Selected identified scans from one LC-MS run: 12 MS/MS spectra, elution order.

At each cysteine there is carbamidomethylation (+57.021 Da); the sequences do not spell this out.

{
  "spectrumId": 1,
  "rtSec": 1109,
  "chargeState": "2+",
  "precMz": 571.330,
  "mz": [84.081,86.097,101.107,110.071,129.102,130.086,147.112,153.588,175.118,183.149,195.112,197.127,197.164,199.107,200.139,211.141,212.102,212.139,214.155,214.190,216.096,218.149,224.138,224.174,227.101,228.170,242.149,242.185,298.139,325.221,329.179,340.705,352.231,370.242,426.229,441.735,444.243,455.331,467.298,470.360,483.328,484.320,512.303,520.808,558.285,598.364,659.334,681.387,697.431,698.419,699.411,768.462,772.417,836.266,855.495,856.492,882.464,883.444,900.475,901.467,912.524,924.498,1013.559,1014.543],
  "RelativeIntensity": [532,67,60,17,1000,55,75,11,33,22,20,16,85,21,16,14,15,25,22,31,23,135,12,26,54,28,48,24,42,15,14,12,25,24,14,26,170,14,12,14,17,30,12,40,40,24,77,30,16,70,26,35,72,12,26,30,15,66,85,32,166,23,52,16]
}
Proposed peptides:
- KIQITNPEAK: 0.99
Chemical formula: C50H88N14O16
Explained intensity: 74%
Precursor neutral mass: 1140.645 Da
Residues the ladder does not order: P7-E8
Peak annotations: 84.081 [immonium K-NH3]; 86.097 [immonium L/I]; 101.107 [a1]; 129.102 [y1-H2O]; 130.086 [y1-NH3]; 147.112 [y1]; 200.139 [y2-H2O]; 214.190 [a2]; 218.149 [y2]; 224.174 [b2-H2O]; 242.185 [b2]; 298.139 [internal-PEA]; 329.179 [y3-H2O]; 340.705 [b6-H2O(2+)]; 352.231 [b3-H2O]; 370.242 [b3]; 426.229 [y4-H2O]; 441.735 [y8-H2O(2+)]; 444.243 [y4]; 455.331 [a4]; 483.328 [b4]; 558.285 [y5]; 659.334 [y6]; 681.387 [b6-NH3]; 698.419 [b6]; 772.417 [y7]; 882.464 [y8-H2O]; 883.444 [y8-NH3]; 900.475 [y8]; 1013.559 [y9]
Likely co-fragmented peptide: VKGSAVNPVLR/2 at m/z 570.35, with 175.118 [y1]; 228.170 [b2]; 484.320 [y4]; 598.364 [y5]; 697.431 [y6]; 855.495 [y8]; 912.524 [y9]

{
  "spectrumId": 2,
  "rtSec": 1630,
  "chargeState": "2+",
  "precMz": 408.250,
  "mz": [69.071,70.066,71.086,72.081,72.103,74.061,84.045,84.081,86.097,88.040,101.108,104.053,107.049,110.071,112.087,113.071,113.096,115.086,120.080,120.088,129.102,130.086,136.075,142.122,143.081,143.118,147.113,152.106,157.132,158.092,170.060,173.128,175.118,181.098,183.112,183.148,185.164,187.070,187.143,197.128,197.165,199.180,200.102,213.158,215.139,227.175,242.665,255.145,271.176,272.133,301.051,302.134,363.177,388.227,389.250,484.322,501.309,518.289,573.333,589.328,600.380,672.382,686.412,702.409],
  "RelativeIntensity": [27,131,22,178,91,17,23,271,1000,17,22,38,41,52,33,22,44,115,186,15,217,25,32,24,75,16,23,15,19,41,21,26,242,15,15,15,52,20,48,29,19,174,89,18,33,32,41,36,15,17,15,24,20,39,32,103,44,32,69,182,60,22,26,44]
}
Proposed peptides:
- ILAETIR: 0.98
Chemical formula: C36H66N10O11
Explained intensity: 42%
Precursor neutral mass: 814.485 Da
Residues the ladder does not order: T5-I6
Peak annotations: 74.061 [immonium T]; 84.045 [immonium E-H2O]; 86.097 [immonium L/I]; 112.087 [immonium R-NH3]; 158.092 [y1-NH3]; 175.118 [y1]; 199.180 [a2]; 227.175 [b2]; 271.176 [y2-NH3]; 302.134 [internal-AET]; 389.250 [y3]; 518.289 [y4]; 589.328 [y5]; 702.409 [y6]

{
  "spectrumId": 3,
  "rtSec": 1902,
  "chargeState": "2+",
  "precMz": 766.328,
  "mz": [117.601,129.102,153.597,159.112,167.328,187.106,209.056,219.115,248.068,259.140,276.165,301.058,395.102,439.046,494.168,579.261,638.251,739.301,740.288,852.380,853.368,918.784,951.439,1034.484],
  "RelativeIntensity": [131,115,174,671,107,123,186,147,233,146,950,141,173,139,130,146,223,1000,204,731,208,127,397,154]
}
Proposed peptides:
- SVSCM[Oxidation]VITCSDTR: 0.99
Chemical formula: C58H102N18O24S3
Explained intensity: 73%
Precursor neutral mass: 1530.641 Da
Residues the ladder does not order: S1-V2, S3-M5, C9-D11, T12-R13
Peak annotations: 159.112 [a2]; 187.106 [b2]; 248.068 [internal-SC]; 259.140 [y2-NH3]; 276.165 [y2]; 395.102 [internal-SCM[Oxidation]]; 494.168 [internal-VSCM[Oxidation]]; 638.251 [y5]; 739.301 [y6]; 852.380 [y7]; 951.439 [y8]; 1034.484 [y9-CH4SO]

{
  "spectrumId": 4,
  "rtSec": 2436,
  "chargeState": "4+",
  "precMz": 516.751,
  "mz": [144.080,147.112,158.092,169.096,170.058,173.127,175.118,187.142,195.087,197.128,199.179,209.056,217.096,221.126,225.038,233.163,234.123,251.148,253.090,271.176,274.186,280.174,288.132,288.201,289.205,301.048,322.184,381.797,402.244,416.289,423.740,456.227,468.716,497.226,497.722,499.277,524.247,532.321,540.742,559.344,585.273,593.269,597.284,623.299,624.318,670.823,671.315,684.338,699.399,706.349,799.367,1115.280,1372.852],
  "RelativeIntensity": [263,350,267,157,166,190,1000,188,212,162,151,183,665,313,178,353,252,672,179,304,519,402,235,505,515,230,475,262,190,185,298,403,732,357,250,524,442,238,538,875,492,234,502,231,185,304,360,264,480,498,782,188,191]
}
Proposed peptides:
- LHASDVTFLSGHDVEGSHR: 0.99
Chemical formula: C88H134N28O30
Explained intensity: 43%
Precursor neutral mass: 2062.975 Da
Residues the ladder does not order: L1-H2, S4-D5, V6-T7, G16-H18
Peak annotations: 158.092 [y1-NH3]; 175.118 [y1]; 195.087 [internal-GH]; 251.148 [b2]; 253.090 [internal-HD]; 322.184 [b3]; 456.227 [y4]; 468.716 [y8(2+)]; 497.226 [y9(2+)]; 524.247 [b5]; 540.742 [y10(2+)]; 585.273 [y5]; 597.284 [y11(2+)]; 624.318 [b12-H2O(2+)]; 670.823 [y12(2+)]; 684.338 [y6]; 706.349 [b7-H2O]; 799.367 [y7]

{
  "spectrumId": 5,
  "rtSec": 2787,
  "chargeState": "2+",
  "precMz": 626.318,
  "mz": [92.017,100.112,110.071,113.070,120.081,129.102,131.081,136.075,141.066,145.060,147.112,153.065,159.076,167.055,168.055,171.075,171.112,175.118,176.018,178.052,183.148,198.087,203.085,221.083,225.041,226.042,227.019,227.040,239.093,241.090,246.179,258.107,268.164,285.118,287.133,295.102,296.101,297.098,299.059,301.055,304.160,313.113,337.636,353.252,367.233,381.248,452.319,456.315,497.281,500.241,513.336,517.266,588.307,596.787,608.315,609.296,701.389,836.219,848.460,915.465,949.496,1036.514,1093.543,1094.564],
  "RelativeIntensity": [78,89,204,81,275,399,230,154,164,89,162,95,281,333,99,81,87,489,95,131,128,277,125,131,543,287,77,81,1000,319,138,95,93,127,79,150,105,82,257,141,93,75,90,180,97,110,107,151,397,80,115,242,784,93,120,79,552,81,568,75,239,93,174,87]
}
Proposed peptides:
- ASGSTFLANVER: 0.99
Chemical formula: C53H86N16O19
Explained intensity: 37%
Precursor neutral mass: 1250.621 Da
Residues the ladder does not order: A1-S2, G3-S4, N9-V10
Peak annotations: 120.081 [immonium F]; 131.081 [a2]; 141.066 [b2-H2O]; 159.076 [b2]; 175.118 [y1]; 198.087 [b3-H2O]; 285.118 [b4-H2O]; 287.133 [y2-NH3]; 304.160 [y2]; 500.241 [y4-NH3]; 517.266 [y4]; 588.307 [y5]; 701.389 [y6]; 848.460 [y7]; 949.496 [y8]; 1093.543 [y10]

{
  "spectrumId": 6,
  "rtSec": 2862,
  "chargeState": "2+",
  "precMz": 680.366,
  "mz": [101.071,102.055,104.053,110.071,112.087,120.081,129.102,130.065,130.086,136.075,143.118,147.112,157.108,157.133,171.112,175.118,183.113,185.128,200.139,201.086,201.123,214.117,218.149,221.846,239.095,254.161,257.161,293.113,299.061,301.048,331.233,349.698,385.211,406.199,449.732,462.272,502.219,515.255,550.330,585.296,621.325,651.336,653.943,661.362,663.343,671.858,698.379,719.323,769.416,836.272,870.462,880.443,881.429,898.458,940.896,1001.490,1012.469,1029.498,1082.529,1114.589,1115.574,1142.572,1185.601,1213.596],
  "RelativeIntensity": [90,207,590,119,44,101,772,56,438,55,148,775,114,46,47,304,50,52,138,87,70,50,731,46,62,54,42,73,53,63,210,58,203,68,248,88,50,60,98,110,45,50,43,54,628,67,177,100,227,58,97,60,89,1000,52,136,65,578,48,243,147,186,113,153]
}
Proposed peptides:
- RPTTELAEMLAK: 0.99
Chemical formula: C58H102N16O19S
Explained intensity: 70%
Precursor neutral mass: 1358.717 Da
Residues the ladder does not order: R1-P2, T3-E5
Peak annotations: 102.055 [immonium E]; 104.053 [immonium M]; 112.087 [immonium R-NH3]; 129.102 [y1-H2O]; 130.086 [y1-NH3]; 147.112 [y1]; 157.133 [internal-LA-CO]; 185.128 [internal-LA]; 200.139 [y2-H2O]; 201.086 [internal-AE]; 201.123 [y2-NH3]; 218.149 [y2]; 254.161 [b2]; 331.233 [y3]; 385.211 [b7(2+)]; 449.732 [b8(2+)]; 462.272 [y4]; 515.255 [b9(2+)]; 585.296 [b5]; 671.858 [precursor-NH3(2+)]; 698.379 [b6]; 769.416 [b7]; 870.462 [a8]; 880.443 [b8-H2O]; 881.429 [b8-NH3]; 898.458 [b8]; 1012.469 [b9-NH3]; 1029.498 [b9]; 1114.589 [a10]; 1142.572 [b10]

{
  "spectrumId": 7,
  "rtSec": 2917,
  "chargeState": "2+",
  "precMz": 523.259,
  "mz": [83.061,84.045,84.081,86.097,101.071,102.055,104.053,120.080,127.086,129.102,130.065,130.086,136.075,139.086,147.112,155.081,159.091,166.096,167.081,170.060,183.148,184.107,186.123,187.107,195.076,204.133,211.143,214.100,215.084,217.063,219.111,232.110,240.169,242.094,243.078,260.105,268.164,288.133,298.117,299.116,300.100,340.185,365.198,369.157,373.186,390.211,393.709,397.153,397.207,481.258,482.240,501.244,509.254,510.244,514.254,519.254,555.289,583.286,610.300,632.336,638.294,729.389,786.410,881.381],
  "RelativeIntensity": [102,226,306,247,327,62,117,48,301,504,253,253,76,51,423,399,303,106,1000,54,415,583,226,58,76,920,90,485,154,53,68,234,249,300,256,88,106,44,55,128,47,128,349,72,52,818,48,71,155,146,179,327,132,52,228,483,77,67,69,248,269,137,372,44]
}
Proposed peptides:
- QMGPIEWGK: 0.99
Chemical formula: C47H72N12O13S
Explained intensity: 71%
Precursor neutral mass: 1044.503 Da
Residues the ladder does not order: Q1-M2
Peak annotations: 84.045 [immonium E-H2O]; 84.081 [immonium K-NH3]; 86.097 [immonium L/I]; 101.071 [a1]; 102.055 [immonium E]; 104.053 [immonium M]; 127.086 [internal-GP-CO]; 129.102 [y1-H2O]; 130.086 [y1-NH3]; 147.112 [y1]; 155.081 [internal-GP]; 159.091 [immonium W]; 183.148 [internal-PI-CO]; 186.123 [y2-H2O]; 187.107 [y2-NH3]; 204.133 [y2]; 211.143 [internal-PI]; 232.110 [a2]; 242.094 [b2-H2O]; 243.078 [b2-NH3]; 260.105 [b2]; 268.164 [internal-GPI]; 299.116 [b3-H2O]; 300.100 [b3-NH3]; 340.185 [internal-PIE]; 365.198 [y6(2+)]; 373.186 [y3-NH3]; 390.211 [y3]; 393.709 [y7(2+)]; 397.153 [b4-NH3]; 397.207 [internal-GPIE]; 501.244 [y4-H2O]; 509.254 [b5-H2O]; 514.254 [precursor-H2O(2+)]; 519.254 [y4]; 583.286 [internal-PIEWG]; 632.336 [y5]; 638.294 [b6-H2O]; 729.389 [y6]; 786.410 [y7]

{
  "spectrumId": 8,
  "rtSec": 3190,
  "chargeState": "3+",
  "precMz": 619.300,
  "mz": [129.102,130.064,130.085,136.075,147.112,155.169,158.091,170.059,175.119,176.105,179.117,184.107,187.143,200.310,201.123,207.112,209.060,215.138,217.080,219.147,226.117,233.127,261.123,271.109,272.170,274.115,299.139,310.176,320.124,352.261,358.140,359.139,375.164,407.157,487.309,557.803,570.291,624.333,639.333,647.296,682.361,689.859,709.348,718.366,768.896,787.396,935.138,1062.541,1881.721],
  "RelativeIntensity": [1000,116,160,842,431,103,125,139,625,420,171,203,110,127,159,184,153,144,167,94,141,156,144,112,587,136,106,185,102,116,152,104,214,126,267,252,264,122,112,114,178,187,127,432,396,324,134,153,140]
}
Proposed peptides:
- DGFTGTYTNISPDGVRR: 0.90
Chemical formula: C79H122N24O28
Explained intensity: 32%
Precursor neutral mass: 1854.878 Da
Residues the ladder does not order: D1-F3, T8-D13, G14-R16
Peak annotations: 136.075 [immonium Y]; 158.091 [y1-NH3]; 175.119 [y1]; 320.124 [b3]; 487.309 [y4]; 557.803 [y10(2+)]; 639.333 [y11(2+)]; 682.361 [y6-NH3]; 689.859 [y12(2+)]; 718.366 [y13(2+)]; 768.896 [y14(2+)]

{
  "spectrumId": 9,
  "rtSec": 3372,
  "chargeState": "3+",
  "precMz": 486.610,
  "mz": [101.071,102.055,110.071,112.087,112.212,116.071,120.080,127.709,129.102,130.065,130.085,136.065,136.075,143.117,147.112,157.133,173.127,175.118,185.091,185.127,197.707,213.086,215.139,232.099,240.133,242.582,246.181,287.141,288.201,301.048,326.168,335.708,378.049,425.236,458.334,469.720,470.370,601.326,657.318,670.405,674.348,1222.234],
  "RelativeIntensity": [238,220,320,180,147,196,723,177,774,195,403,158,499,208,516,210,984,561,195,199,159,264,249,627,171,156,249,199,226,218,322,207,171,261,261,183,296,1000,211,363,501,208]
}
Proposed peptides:
- SIQSTGITPDIVVK: 0.90
Chemical formula: C64H112N16O22
Explained intensity: 34%
Precursor neutral mass: 1456.808 Da
Residues the ladder does not order: S1-T8, P9-D10
Peak annotations: 101.071 [immonium Q]; 129.102 [y1-H2O]; 130.085 [y1-NH3]; 147.112 [y1]; 173.127 [y3(2+)]; 246.181 [y2]; 326.168 [internal-PDI]; 335.708 [y6(2+)]; 425.236 [internal-PDIV]; 458.334 [y4]; 670.405 [y6]

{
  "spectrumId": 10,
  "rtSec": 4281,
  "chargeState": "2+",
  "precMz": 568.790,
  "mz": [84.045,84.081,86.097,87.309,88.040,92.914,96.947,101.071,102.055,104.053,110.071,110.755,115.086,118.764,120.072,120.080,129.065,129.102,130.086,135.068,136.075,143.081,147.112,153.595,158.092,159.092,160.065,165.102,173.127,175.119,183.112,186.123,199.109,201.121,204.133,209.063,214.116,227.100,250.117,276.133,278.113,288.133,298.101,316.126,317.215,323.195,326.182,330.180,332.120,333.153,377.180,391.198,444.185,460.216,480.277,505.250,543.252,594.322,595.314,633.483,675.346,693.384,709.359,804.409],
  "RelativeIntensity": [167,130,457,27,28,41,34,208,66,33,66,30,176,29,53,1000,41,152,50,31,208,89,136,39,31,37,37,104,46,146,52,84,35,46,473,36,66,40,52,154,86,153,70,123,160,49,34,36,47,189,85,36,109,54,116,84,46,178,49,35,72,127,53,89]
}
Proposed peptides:
- [Gln->pyro-Glu]-QGFQVNYLGK: 0.99
Chemical formula: C53H77N13O15
Explained intensity: 70%
Precursor neutral mass: 1135.565 Da
Residues the ladder does not order: Q1-F3
Peak annotations: 84.045 [a1]; 84.081 [immonium K-NH3]; 86.097 [immonium L/I]; 101.071 [immonium Q]; 120.080 [immonium F]; 129.102 [y1-H2O]; 130.086 [y1-NH3]; 136.075 [immonium Y]; 147.112 [y1]; 186.123 [y2-H2O]; 204.133 [y2]; 214.116 [internal-VN]; 250.117 [internal-NY-CO]; 276.133 [internal-FQ]; 278.113 [internal-NY]; 288.133 [a3]; 316.126 [b3]; 317.215 [y3]; 333.153 [internal-GFQ]; 377.180 [internal-VNY]; 444.185 [b4]; 480.277 [y4]; 543.252 [b5]; 594.322 [y5]; 693.384 [y6]; 804.409 [y7-NH3]

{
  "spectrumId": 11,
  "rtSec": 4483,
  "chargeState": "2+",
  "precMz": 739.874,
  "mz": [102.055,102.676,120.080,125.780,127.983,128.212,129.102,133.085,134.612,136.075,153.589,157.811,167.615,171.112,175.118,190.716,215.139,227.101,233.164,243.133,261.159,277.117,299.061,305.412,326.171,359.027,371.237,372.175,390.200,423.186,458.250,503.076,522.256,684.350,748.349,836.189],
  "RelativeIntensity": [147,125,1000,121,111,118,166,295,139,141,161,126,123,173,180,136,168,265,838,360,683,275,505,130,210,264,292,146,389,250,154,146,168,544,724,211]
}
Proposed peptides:
- LFELEVPEVM[Oxidation]EK: 0.90
Chemical formula: C67H107N13O22S
Explained intensity: 63%
Precursor neutral mass: 1477.733 Da
Residues the ladder does not order: L1-F2, L4-V6, P7-E8, M10-K12
Peak annotations: 102.055 [immonium E]; 120.080 [immonium F]; 129.102 [y1-H2O]; 215.139 [internal-EL-CO]; 227.101 [internal-PE]; 233.164 [a2]; 243.133 [internal-EL]; 261.159 [b2]; 277.117 [internal-FE]; 326.171 [internal-EVP]; 372.175 [internal-ELE]; 390.200 [b3]; 423.186 [y3]; 522.256 [y4]; 684.350 [y6-CH4SO]; 748.349 [y6]

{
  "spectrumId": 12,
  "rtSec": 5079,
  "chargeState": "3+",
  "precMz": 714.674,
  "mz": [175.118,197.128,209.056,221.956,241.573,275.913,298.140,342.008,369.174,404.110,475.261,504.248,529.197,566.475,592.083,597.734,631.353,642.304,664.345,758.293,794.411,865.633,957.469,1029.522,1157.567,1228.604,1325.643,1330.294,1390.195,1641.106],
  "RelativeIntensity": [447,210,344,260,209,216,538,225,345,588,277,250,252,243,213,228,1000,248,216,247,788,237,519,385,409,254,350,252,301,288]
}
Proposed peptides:
- DTMGELAVPAEAYYGVQTAR: 0.90
Chemical formula: C93H144N24O32S
Explained intensity: 48%
Precursor neutral mass: 2141.000 Da
Residues the ladder does not order: D1-V8, E11-A12, G15-V16, Q17-A19
Peak annotations: 175.118 [y1]; 298.140 [internal-PAE]; 369.174 [internal-PAEA]; 475.261 [y4]; 631.353 [y6]; 794.411 [y7]; 957.469 [y8]; 1157.567 [y10]; 1228.604 [y11]; 1325.643 [y12]

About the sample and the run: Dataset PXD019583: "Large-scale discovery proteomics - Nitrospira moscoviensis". Organism of origin: Nitrospira moscoviensis. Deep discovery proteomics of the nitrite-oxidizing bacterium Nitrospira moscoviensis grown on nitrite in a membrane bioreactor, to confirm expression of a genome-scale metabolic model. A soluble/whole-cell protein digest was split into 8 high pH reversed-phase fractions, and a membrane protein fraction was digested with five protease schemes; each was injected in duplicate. Conditions of this sample: run type: fraction series; strain: M-1; genome: NZ_CP011801.1; material: cells; medium: NOB mineral salts medium with nitrite; setting: membrane bioreactor, steady state; extract: soluble protein fraction, high pH reversed-phase fractionated; fraction: high pH fraction 4. Protease: trypsin. The experiment used Q Exactive as its mass spectrometer.